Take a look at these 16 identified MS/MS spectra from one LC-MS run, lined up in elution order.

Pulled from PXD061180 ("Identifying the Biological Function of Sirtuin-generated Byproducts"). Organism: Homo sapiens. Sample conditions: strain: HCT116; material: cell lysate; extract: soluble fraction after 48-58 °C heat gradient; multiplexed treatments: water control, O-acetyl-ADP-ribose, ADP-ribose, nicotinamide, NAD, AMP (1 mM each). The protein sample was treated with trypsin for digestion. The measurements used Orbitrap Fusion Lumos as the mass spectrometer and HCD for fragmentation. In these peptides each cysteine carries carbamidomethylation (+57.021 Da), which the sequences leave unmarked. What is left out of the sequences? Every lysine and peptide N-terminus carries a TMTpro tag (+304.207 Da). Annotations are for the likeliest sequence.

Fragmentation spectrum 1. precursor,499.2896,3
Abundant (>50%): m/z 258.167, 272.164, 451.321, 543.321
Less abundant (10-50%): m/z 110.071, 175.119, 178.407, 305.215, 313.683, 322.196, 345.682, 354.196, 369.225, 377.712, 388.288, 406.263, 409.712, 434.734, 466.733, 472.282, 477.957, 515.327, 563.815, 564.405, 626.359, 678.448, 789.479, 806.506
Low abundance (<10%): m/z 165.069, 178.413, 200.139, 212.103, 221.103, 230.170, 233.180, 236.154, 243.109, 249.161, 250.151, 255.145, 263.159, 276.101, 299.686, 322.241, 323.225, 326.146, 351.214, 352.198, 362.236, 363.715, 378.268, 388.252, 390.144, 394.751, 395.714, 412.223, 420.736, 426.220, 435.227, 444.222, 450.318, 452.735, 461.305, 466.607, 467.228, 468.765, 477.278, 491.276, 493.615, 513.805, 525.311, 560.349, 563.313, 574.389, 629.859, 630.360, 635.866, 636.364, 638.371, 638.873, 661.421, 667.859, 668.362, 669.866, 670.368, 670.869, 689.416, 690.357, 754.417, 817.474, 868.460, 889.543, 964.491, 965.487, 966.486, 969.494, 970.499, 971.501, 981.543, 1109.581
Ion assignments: 451.321 -> y1, 564.405 -> y2, 678.448 -> y3, 806.506 -> y4, 477.278 -> y5++, 406.263 -> b1, 543.321 -> b2, 272.164 -> b2++, 690.357 -> b3, 345.682 -> b3++, 409.712 -> b4++, 466.733 -> b5++, 661.421 -> y3-NH3, 789.479 -> y4-NH3, 889.543 -> y5-CH4SO, 468.765 -> y5-NH3++, 525.311 -> b2-H2O, 263.159 -> b2-H2O++, 626.359 -> b3-CH4SO, 754.417 -> b4-CH4SO, 868.460 -> b5-CH4SO, 981.543 -> b6-CH4SO, 378.268 -> a1, 515.327 -> a2, 477.957 -> p-CH4SO+++, 493.615 -> p-NH3+++, 243.109 -> int(QN), 276.101 -> int(M(ox)Q), 390.144 -> int(M(ox)QN), 110.071 -> Imm-H, 305.215 -> cleaved tag
Putative peptide: THM(ox)QNIK
ID confidence: near certain

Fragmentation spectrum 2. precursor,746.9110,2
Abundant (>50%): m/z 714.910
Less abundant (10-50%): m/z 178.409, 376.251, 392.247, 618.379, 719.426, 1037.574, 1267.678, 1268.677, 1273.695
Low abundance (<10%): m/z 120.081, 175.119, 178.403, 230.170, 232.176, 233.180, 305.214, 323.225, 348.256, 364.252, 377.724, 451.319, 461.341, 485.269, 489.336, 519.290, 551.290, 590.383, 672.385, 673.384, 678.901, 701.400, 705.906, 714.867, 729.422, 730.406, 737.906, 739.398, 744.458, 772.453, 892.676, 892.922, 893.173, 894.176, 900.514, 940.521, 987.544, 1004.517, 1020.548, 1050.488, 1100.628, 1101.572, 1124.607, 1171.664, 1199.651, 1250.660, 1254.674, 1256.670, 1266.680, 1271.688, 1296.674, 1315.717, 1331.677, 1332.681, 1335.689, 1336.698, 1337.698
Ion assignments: 175.119 -> y1, 1004.517 -> y9, 1101.572 -> y10, 551.290 -> y10++, 392.247 -> b1, 673.384 -> b4, 772.453 -> b5, 900.514 -> b6, 987.544 -> b7, 1100.628 -> b8, 1171.664 -> b9, 940.521 -> y9-CH4SO, 1037.574 -> y10-CH4SO, 519.290 -> y10-CH4SO++, 364.252 -> a1, 744.458 -> a5, 714.910 -> p-CH4SO++, 737.906 -> p-H2O++, 305.214 -> cleaved tag
Putative peptide: SPPSVQSLAM(ox)R
ID confidence: very likely

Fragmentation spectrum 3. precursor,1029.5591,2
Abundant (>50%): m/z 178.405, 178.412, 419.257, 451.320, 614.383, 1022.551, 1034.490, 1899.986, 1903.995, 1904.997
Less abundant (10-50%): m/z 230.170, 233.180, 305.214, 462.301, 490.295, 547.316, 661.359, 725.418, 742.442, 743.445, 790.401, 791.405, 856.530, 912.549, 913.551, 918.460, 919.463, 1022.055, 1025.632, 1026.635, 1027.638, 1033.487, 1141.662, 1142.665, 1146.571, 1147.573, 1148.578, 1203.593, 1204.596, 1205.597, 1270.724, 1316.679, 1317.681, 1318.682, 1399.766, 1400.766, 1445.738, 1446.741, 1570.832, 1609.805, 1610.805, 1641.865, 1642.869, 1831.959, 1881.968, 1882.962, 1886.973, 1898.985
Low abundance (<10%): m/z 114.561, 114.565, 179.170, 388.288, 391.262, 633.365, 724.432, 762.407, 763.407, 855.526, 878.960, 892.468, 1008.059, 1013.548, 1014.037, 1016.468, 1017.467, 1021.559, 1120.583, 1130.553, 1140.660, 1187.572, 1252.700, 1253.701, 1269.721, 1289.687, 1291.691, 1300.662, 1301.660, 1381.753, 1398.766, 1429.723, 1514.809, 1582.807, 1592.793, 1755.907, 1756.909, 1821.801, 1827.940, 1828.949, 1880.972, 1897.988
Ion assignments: 451.320 -> y1, 614.383 -> y2, 742.442 -> y3, 855.526 -> y4, 912.549 -> y5, 1025.632 -> y6, 1140.660 -> y7, 419.257 -> b1, 490.295 -> b2, 547.316 -> b3, 661.359 -> b4, 790.401 -> b5, 918.460 -> b6, 1033.487 -> b7, 1146.571 -> b8, 1203.593 -> b9, 1316.679 -> b10, 724.432 -> y3-H2O, 725.418 -> y3-NH3, 1016.468 -> b7-NH3, 391.262 -> a1, 462.301 -> a2, 633.365 -> a4, 762.407 -> a5, 305.214 -> cleaved tag
Putative peptide: NAGNEQDLGIQYK
ID confidence: near certain

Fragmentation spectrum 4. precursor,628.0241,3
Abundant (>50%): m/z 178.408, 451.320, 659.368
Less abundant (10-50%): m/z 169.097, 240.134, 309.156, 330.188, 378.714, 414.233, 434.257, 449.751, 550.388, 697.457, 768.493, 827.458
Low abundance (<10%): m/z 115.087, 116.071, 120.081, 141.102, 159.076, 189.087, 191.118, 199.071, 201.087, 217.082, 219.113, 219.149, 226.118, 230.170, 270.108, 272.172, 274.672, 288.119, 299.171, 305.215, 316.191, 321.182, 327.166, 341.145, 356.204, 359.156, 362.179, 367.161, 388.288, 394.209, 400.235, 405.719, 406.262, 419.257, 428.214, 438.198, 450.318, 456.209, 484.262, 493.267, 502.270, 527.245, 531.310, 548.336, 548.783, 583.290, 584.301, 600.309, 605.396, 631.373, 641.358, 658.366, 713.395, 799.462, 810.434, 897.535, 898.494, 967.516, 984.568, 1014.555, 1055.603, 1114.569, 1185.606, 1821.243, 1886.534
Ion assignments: 451.320 -> y1, 550.388 -> y2, 697.457 -> y3, 768.493 -> y4, 897.535 -> y5, 984.568 -> y6, 1055.603 -> y7, 434.257 -> b1, 531.310 -> b2, 659.368 -> b3, 827.458 -> b5, 898.494 -> b6, 1114.569 -> b8, 1185.606 -> b9, 641.358 -> b3-H2O, 810.434 -> b5-NH3, 967.516 -> b7-H2O, 406.262 -> a1, 631.373 -> a3, 799.462 -> a5, 141.102 -> int(PA-CO), 159.076 -> int(AS), 169.097 -> int(PA), 189.087 -> int(SE-CO), 191.118 -> int(AF-CO), 199.071 -> int(SE-H2O), 201.087 -> int(EA), 217.082 -> int(SE), 219.113 -> int(AF), 226.118 -> int(PQ), 240.134 -> int(PAA), 270.108 -> int(ASE-H2O), 288.119 -> int(ASE), 327.166 -> int(PAAS), 359.156 -> int(AASE), 394.209 -> int(PQPA), 456.209 -> int(PAASE), 527.245 -> int(PAASEA), 120.081 -> Imm-F, 305.215 -> cleaved tag
Putative peptide: EPQPAASEAFVK
ID confidence: near certain

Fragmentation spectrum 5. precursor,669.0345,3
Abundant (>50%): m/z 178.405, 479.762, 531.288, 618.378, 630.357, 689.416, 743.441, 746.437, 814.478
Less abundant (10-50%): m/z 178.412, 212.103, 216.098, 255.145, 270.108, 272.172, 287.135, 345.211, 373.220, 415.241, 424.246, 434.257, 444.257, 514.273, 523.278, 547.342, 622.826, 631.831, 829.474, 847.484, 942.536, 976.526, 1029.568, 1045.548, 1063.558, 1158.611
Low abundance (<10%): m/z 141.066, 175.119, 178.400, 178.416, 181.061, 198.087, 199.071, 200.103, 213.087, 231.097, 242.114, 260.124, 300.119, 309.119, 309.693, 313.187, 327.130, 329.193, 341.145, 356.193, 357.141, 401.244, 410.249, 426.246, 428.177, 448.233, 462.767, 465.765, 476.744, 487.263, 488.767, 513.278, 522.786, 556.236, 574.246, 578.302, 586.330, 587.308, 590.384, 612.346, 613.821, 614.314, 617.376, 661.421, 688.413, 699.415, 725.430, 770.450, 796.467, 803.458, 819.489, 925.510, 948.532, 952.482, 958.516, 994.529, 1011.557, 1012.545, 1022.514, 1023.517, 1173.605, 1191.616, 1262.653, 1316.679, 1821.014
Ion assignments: 175.119 -> y1, 272.172 -> y2, 373.220 -> y3, 444.257 -> y4, 531.288 -> y5, 630.357 -> y6, 743.441 -> y7, 814.478 -> y8, 942.536 -> y9, 1029.568 -> y10, 1158.611 -> y11, 1316.679 -> y13, 434.257 -> b1, 547.342 -> b2, 618.378 -> b3, 689.416 -> b4, 746.437 -> b5, 847.484 -> b6, 976.526 -> b7, 1063.558 -> b8, 1191.616 -> b9, 1262.653 -> b10, 255.145 -> y2-NH3, 356.193 -> y3-NH3, 426.246 -> y4-H2O, 513.278 -> y5-H2O, 612.346 -> y6-H2O, 725.430 -> y7-H2O, 796.467 -> y8-H2O, 925.510 -> y9-NH3, 462.767 -> y9-H2O++, 1011.557 -> y10-H2O, 1012.545 -> y10-NH3, 829.474 -> b6-H2O, 958.516 -> b7-H2O, 1045.548 -> b8-H2O, 1173.605 -> b9-H2O, 590.384 -> a3, 661.421 -> a4, 819.489 -> a6, 948.532 -> a7, 198.087 -> int(SQ-H2O), 200.103 -> int(QA), 213.087 -> int(TE-H2O), 216.098 -> int(SQ), 231.097 -> int(TE), 242.114 -> int(SAT-H2O), 260.124 -> int(SAT), 287.135 -> int(SQA), 313.187 -> int(QAL)
Putative peptide: ELAAGTESQALVSATPR
ID confidence: near certain

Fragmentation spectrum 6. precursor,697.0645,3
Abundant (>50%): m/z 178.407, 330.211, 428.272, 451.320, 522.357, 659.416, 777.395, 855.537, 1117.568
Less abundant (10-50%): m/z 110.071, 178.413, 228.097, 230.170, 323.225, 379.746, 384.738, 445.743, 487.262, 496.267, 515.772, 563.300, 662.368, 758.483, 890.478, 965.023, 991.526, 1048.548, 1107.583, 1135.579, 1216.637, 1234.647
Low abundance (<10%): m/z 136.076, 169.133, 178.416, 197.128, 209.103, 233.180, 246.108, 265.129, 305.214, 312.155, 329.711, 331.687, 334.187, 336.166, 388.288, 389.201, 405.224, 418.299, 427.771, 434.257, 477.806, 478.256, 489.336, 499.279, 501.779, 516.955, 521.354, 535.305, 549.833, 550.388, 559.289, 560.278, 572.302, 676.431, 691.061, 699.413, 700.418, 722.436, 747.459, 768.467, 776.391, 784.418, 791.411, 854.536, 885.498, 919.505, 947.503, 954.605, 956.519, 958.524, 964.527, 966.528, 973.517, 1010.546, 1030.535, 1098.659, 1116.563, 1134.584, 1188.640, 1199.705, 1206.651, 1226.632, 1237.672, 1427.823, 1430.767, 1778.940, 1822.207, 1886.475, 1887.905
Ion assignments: 451.320 -> y1, 522.357 -> y2, 659.416 -> y3, 330.211 -> y3++, 758.483 -> y4, 379.746 -> y4++, 855.537 -> y5, 428.272 -> y5++, 954.605 -> y6, 477.806 -> y6++, 1098.659 -> y8, 549.833 -> y8++, 1199.705 -> y9, 1427.823 -> y11, 434.257 -> b1, 563.300 -> b2, 662.368 -> b3, 777.395 -> b4, 890.478 -> b5, 991.526 -> b6, 1048.548 -> b7, 1135.579 -> b8, 1234.647 -> b9, 1430.767 -> b11, 784.418 -> b12++, 973.517 -> b6-H2O, 1030.535 -> b7-H2O, 1117.568 -> b8-H2O, 1216.637 -> b9-H2O, 535.305 -> a2, 1107.583 -> a8, 1206.651 -> a9, 691.061 -> p-H2O+++, 169.133 -> int(VP-CO), 197.128 -> int(VP), 209.103 -> int(HA), 228.097 -> int(TGS-H2O), 246.108 -> int(TGS), 334.187 -> int(PVH), 405.224 -> int(PVHA), 110.071 -> Imm-H, 305.214 -> cleaved tag
Putative peptide: EEVDLTGSVPVHAK
ID confidence: near certain

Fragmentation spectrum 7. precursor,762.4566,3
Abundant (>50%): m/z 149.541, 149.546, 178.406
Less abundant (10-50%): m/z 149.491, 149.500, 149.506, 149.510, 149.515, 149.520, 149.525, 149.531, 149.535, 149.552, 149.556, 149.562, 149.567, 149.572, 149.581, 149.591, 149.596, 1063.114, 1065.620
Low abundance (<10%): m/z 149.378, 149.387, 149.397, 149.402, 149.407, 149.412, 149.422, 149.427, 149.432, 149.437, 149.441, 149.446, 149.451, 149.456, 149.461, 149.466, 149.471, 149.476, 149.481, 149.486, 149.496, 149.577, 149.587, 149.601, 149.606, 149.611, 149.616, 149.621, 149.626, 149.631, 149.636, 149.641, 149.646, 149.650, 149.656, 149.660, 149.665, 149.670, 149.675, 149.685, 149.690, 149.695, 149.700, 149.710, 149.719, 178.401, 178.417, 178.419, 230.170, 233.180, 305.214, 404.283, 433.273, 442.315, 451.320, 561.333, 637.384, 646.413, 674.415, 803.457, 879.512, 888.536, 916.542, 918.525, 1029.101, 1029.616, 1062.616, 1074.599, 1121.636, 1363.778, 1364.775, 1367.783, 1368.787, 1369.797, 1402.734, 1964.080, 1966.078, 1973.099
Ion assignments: 451.320 -> y1, 442.315 -> y2++, 433.273 -> b1, 561.333 -> b2, 674.415 -> b3, 803.457 -> b4, 916.542 -> b5, 1029.616 -> b6, 1402.734 -> b9, 918.525 -> y10-NH3++, 305.214 -> cleaved tag
Putative peptide: QQLELLEEDKK
ID confidence: very likely

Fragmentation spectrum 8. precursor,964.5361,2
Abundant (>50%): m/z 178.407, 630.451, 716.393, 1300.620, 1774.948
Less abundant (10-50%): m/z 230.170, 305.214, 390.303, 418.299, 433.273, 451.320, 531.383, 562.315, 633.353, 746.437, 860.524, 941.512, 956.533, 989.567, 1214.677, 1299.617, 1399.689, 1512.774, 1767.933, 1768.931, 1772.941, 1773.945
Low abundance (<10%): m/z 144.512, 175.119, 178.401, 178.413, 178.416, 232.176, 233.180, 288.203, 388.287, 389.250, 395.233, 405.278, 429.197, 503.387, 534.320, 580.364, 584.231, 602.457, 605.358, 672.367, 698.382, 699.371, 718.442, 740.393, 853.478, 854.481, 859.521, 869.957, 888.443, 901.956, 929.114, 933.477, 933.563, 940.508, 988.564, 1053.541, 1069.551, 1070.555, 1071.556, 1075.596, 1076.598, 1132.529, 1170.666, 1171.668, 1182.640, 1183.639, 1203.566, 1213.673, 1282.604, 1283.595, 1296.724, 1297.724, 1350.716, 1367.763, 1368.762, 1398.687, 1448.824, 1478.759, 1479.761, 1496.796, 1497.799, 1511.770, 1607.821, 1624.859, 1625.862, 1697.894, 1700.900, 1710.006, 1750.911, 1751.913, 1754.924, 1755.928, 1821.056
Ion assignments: 451.320 -> y1, 580.364 -> y2, 740.393 -> y3, 853.478 -> y4, 940.508 -> y5, 1069.551 -> y6, 1182.640 -> y7, 433.273 -> b1, 562.315 -> b2, 633.353 -> b3, 746.437 -> b4, 859.521 -> b5, 988.564 -> b6, 1075.596 -> b7, 1170.666 -> b8-H2O, 405.278 -> a1, 534.320 -> a2, 605.358 -> a3, 718.442 -> a4, 305.214 -> cleaved tag, 1070.555 -> y6 13C, 1071.556 -> y6 13C2, 1171.668 -> b8-H2O 13C
Putative peptide: QEALIESLCEK
ID confidence: very likely
Likely co-fragmented peptide: LLVPANEGDPTETLR/2 at m/z 965.03, with 175.119 -> y1, 288.203 -> y2, 389.250 -> y3, 531.383 -> b2, 630.451 -> b3, 716.393 -> y6, 888.443 -> y8, 1213.673 -> b9, 1299.617 -> y12, 1398.687 -> y13, 1511.770 -> y14

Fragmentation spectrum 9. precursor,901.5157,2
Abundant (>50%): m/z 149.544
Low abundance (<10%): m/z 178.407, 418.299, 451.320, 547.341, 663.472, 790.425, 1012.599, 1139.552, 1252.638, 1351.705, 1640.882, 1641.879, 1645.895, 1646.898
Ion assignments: 451.320 -> y1, 663.472 -> y3, 1012.599 -> y6, 418.299 -> b1, 547.341 -> b2, 790.425 -> b5, 1139.552 -> b8, 1252.638 -> b9, 1351.705 -> b10
Putative peptide: LEAGDYADLVK
ID confidence: very likely

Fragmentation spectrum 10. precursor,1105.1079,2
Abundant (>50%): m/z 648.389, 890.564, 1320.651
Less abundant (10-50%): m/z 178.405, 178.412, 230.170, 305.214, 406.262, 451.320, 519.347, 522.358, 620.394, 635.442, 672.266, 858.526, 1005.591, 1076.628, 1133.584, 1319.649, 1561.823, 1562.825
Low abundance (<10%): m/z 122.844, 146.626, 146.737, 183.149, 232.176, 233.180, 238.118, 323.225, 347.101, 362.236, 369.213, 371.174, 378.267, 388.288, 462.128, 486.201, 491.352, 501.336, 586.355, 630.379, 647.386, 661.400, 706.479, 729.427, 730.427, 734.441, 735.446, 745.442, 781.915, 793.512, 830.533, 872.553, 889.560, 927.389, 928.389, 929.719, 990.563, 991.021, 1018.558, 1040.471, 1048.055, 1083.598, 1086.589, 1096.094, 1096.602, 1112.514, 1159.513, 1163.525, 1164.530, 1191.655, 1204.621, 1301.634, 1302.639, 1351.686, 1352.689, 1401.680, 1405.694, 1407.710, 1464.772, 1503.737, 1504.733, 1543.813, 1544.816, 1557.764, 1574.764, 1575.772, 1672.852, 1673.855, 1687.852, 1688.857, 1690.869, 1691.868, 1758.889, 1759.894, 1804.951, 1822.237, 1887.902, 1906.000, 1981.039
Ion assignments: 451.320 -> y1, 522.358 -> y2, 635.442 -> y3, 706.479 -> y4, 793.512 -> y5, 890.564 -> y6, 1005.591 -> y7, 1076.628 -> y8, 1191.655 -> y9, 1351.686 -> y10, 1464.772 -> y11, 1561.823 -> y12, 1690.869 -> y13, 406.262 -> b1, 519.347 -> b2, 648.389 -> b3, 745.442 -> b4, 858.526 -> b5, 1018.558 -> b6, 1133.584 -> b7, 1204.621 -> b8, 1319.649 -> b9, 1503.737 -> b11, 1574.764 -> b12, 1687.852 -> b13, 1758.889 -> b14, 872.553 -> y6-H2O, 1543.813 -> y12-H2O, 1672.852 -> y13-H2O, 501.336 -> b2-H2O, 630.379 -> b3-H2O, 1301.634 -> b9-H2O, 378.267 -> a1, 491.352 -> a2, 620.394 -> a3, 830.533 -> a5, 990.563 -> a6, 1096.094 -> p-H2O++, 1096.602 -> p-NH3++, 347.101 -> int(CDA), 369.213 -> int(PSAL), 371.174 -> int(PIC), 462.128 -> int(CDAD), 486.201 -> int(PICD), 672.266 -> int(PICDAD), 305.214 -> cleaved tag, 1320.651 -> b9 13C, 1352.689 -> y10 13C, 1504.733 -> b11 13C, 1544.816 -> y12-H2O 13C, 1562.825 -> y12 13C, 1673.855 -> y13-H2O 13C
Putative peptide: TLEPICDADPSALAK
ID confidence: near certain

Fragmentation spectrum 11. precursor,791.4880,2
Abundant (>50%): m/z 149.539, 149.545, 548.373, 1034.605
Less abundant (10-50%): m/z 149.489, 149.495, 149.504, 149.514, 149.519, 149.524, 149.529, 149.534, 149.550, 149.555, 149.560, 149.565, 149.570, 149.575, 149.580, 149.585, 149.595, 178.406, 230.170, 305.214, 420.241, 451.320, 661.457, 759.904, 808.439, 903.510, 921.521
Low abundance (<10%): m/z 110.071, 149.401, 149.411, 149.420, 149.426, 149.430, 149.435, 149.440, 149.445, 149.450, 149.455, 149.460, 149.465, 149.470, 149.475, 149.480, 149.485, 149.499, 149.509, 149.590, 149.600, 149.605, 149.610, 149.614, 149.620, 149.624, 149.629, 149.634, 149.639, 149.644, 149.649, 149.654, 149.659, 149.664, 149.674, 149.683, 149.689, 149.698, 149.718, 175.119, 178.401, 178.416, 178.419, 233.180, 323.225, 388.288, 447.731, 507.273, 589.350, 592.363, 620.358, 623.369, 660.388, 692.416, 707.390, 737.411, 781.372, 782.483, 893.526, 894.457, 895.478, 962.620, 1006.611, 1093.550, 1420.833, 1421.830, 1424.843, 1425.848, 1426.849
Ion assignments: 451.320 -> y1, 548.373 -> y2, 661.457 -> y3, 962.620 -> y6, 420.241 -> b1, 507.273 -> b2, 620.358 -> b3, 707.390 -> b4, 808.439 -> b5, 921.521 -> b6, 1034.605 -> b7, 903.510 -> b6-H2O, 592.363 -> a3, 893.526 -> a6, 1006.611 -> a7, 782.483 -> p-H2O++, 305.214 -> cleaved tag
Putative peptide: DSLSTLIPK
ID confidence: near certain

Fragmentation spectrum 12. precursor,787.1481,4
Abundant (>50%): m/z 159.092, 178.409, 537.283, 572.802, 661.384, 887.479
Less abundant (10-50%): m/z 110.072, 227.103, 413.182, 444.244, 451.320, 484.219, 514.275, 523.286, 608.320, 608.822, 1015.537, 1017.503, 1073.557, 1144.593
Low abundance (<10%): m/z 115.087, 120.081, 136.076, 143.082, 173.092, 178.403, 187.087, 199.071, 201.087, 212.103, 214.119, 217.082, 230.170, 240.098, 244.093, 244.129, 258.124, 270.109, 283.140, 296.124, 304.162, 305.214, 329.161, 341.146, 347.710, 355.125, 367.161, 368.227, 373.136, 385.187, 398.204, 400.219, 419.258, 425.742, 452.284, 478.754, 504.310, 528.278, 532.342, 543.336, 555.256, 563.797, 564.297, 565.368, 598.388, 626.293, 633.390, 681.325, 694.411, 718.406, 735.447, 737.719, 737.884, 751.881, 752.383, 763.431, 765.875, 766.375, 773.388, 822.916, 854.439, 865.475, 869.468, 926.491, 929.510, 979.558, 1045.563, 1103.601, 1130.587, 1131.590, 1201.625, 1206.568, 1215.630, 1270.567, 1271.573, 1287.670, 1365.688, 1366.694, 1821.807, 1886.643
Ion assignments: 451.320 -> y1, 598.388 -> y2, 735.447 -> y3, 368.227 -> y3++, 425.742 -> y4++, 765.875 -> y10++, 504.310 -> b2, 718.406 -> b4, 865.475 -> b5, 1365.688 -> b10, 751.881 -> b11++, 110.072 -> Imm-H, 120.081 -> Imm-F, 136.076 -> Imm-Y, 305.214 -> cleaved tag, 752.383 -> b11++ 13C, 766.375 -> y10++ 13C, 1366.694 -> b10 13C
Putative peptide: QAVDFLSNEGHIYSTVDDDHFK
ID confidence: very likely

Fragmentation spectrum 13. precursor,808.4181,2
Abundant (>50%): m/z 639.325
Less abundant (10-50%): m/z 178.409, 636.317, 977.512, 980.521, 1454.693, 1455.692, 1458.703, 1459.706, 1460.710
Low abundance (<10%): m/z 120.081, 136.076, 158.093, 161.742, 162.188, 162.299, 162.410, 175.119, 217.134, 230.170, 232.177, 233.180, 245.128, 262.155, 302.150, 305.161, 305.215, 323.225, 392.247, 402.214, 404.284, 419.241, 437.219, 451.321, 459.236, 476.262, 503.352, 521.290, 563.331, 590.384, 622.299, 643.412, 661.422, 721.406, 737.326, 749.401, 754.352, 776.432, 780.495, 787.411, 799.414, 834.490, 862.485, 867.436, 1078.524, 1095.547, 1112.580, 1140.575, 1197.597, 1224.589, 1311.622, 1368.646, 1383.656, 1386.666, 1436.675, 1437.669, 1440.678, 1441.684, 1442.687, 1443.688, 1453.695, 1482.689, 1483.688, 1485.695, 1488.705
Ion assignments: 175.119 -> y1, 419.241 -> y3, 476.262 -> y4, 639.325 -> y5, 754.352 -> y6, 867.436 -> y7, 980.521 -> y8, 1095.547 -> y9, 1224.589 -> y10, 392.247 -> b1, 521.290 -> b2, 636.317 -> b3, 749.401 -> b4, 862.485 -> b5, 977.512 -> b6, 1140.575 -> b7, 1197.597 -> b8, 158.093 -> y1-NH3, 305.161 -> y2-NH3, 402.214 -> y3-NH3, 459.236 -> y4-NH3, 622.299 -> y5-NH3, 737.326 -> y6-NH3, 1078.524 -> y9-NH3, 721.406 -> a4, 834.490 -> a5, 1112.580 -> a7, 799.414 -> p-H2O++, 217.134 -> int(PF-CO), 245.128 -> int(PF), 302.150 -> int(GPF), 120.081 -> Imm-F, 136.076 -> Imm-Y, 305.215 -> cleaved tag
Putative peptide: SEDLLDYGPFR
ID confidence: near certain

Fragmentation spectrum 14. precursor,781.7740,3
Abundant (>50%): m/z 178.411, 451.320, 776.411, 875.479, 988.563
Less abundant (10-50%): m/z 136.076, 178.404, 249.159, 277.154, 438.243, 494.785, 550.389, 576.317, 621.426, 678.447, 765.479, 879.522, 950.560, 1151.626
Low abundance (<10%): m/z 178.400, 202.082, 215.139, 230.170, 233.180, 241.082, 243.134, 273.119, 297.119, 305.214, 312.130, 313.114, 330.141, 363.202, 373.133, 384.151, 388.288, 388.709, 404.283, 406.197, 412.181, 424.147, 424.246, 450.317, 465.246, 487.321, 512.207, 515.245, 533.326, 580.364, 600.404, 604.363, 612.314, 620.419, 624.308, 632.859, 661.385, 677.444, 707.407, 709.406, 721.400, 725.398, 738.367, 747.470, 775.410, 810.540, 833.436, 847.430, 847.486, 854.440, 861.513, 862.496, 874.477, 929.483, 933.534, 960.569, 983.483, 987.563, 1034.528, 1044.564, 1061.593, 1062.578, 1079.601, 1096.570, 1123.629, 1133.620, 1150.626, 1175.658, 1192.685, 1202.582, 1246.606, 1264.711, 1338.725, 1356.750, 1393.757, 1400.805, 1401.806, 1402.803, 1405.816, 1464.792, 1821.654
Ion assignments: 451.320 -> y1, 550.389 -> y2, 621.426 -> y3, 678.447 -> y4, 765.479 -> y5, 879.522 -> y6, 950.560 -> y7, 1079.601 -> y8, 1192.685 -> y9, 404.283 -> b1, 533.326 -> b2, 604.363 -> b3, 661.385 -> b4, 776.411 -> b5, 875.479 -> b6, 988.563 -> b7, 1151.626 -> b8, 1264.711 -> b9, 1393.757 -> b10, 1464.792 -> b11, 747.470 -> y5-H2O, 861.513 -> y6-H2O, 862.496 -> y6-NH3, 933.534 -> y7-NH3, 1061.593 -> y8-H2O, 1062.578 -> y8-NH3, 1175.658 -> y9-NH3, 1338.725 -> y10-NH3, 1133.620 -> b8-H2O, 847.486 -> a6, 960.569 -> a7, 1123.629 -> a8, 202.082 -> int(NS), 215.139 -> int(IE-CO), 243.134 -> int(IE), 249.159 -> int(IY-CO), 273.119 -> int(ANS), 277.154 -> int(IY), 330.141 -> int(ANSG), 373.133 -> int(EAGD), 406.197 -> int(YIE), 136.076 -> Imm-Y, 305.214 -> cleaved tag
Putative peptide: VEAGDVIYIEANSGAVK
ID confidence: near certain

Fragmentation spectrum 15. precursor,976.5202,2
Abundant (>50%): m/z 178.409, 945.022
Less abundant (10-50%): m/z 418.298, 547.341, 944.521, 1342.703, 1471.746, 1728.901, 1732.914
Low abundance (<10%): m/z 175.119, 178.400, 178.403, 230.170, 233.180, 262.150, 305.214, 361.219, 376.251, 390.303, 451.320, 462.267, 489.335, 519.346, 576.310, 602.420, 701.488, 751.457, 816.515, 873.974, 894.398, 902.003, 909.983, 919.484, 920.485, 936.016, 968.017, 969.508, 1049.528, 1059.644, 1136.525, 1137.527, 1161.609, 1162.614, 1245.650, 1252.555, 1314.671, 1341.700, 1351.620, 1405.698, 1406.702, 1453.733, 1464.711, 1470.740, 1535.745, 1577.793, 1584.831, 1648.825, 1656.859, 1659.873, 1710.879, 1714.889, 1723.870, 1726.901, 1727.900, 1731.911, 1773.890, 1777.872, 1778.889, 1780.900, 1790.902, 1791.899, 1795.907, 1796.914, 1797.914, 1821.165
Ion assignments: 175.119 -> y1, 262.150 -> y2, 462.267 -> y4, 576.310 -> y5, 919.484 -> y8, 1161.609 -> y10, 1405.698 -> y12, 418.298 -> b1, 547.341 -> b2, 1341.700 -> y12-CH4SO, 1470.740 -> y13-CH4SO, 390.303 -> a1, 519.346 -> a2, 944.521 -> p-CH4SO++, 305.214 -> cleaved tag, 920.485 -> y8 13C
Putative peptide: IEPM(ox)LETLENLSSR
ID confidence: very likely

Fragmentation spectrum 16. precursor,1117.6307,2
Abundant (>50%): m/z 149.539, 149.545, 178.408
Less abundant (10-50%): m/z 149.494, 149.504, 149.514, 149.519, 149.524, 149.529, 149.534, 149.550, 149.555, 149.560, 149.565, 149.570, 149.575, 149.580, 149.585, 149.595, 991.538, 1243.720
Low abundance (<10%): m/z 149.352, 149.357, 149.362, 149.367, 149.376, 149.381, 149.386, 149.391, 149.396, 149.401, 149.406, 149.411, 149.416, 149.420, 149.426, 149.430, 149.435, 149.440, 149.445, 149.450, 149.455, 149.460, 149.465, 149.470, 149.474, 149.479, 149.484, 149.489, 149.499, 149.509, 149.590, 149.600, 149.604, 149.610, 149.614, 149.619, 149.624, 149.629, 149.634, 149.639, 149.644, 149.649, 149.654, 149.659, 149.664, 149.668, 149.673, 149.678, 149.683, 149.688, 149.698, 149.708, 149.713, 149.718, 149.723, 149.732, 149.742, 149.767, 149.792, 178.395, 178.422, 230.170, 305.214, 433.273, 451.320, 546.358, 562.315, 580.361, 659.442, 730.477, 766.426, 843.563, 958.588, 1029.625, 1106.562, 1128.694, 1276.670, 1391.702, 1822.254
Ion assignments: 451.320 -> y1, 580.361 -> y2, 766.426 -> y4, 991.538 -> y6, 1106.562 -> y7, 1276.670 -> y9, 1391.702 -> y10, 433.273 -> b1, 546.358 -> b2, 659.442 -> b3, 730.477 -> b4, 843.563 -> b5, 958.588 -> b6, 1029.625 -> b7, 1128.694 -> b8, 1243.720 -> b9, 305.214 -> cleaved tag
Putative peptide: QLLALDAVDPQGEEK
ID confidence: very likely